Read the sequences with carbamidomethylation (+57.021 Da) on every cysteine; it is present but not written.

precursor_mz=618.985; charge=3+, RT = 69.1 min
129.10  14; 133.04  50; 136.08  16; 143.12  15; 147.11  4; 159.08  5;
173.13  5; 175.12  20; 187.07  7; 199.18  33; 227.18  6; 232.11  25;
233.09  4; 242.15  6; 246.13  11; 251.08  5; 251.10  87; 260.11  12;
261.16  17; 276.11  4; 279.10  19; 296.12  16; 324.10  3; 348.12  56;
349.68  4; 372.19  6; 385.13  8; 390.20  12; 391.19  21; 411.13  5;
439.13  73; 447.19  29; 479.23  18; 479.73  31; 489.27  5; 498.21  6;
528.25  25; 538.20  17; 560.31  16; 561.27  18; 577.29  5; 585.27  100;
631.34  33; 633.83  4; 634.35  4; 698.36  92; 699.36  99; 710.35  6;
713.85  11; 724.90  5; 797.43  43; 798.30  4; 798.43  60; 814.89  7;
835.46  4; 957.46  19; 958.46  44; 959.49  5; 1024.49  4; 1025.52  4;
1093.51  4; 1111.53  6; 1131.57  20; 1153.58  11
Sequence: LISCHLGN[Deamidated]GASIAAVEGGK - 0.85
Mods: deamidation on N8
Chemical formula: C78H131N23O27S
Theoretical neutral mass: 1853.9305 Da
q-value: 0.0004
Neutral mass: 1853.933 Da
Order not fixed by the main ion series: S3-L6, G7-A10
Ions assigned:
129.10  14 [y1-H2O]; 133.04  50 [imm(C(cam))]; 136.08  16 [?]; 143.12  15 [?]; 147.11  4 [y1]; 159.08  5 [?];
173.13  5 [?]; 175.12  20 [?]; 187.07  7 [?]; 199.18  33 [a2]; 227.18  6 [b2]; 232.11  25 [?];
233.09  4 [?]; 242.15  6 [?]; 246.13  11 [?]; 251.08  5 [?]; 251.10  87 [?]; 260.11  12 [?];
261.16  17 [y3]; 276.11  4 [?]; 279.10  19 [?]; 296.12  16 [?]; 324.10  3 [?]; 348.12  56 [?];
349.68  4 [?]; 372.19  6 [y4-H2O]; 385.13  8 [?]; 390.20  12 [y4]; 391.19  21 [?]; 411.13  5 [?];
439.13  73 [?]; 447.19  29 [?]; 479.23  18 [?]; 479.73  31 [?]; 489.27  5 [y5]; 498.21  6 [?];
528.25  25 [?]; 538.20  17 [?]; 560.31  16 [y6]; 561.27  18 [?]; 577.29  5 [?]; 585.27  100 [?];
631.34  33 [y7]; 633.83  4 [?]; 634.35  4 [?]; 698.36  92 [?]; 699.36  99 [?]; 710.35  6 [?];
713.85  11 [?]; 724.90  5 [?]; 797.43  43 [?]; 798.30  4 [?]; 798.43  60 [?]; 814.89  7 [y17^2];
835.46  4 [?]; 957.46  19 [?]; 958.46  44 [?]; 959.49  5 [?]; 1024.49  4 [b10]; 1025.52  4 [?];
1093.51  4 [b11-H2O]; 1111.53  6 [b11]; 1131.57  20 [y13]; 1153.58  11 [?]

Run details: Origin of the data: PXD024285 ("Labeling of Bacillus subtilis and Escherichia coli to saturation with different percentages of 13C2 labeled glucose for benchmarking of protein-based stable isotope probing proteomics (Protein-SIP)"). Organisms in this study: Escherichia coli and Bacillus subtilis subsp. subtilis 6051-HGW. Sample conditions: strain: ATCC 6051; material: cells; medium: Bacillus minimal medium with glucose; treatment: glucose-2-13C labeling; dose: 0% 13C2 glucose (natural abundance). Protein digestion was performed with trypsin. Spectra from Q Exactive Plus, fragmentation method HCD.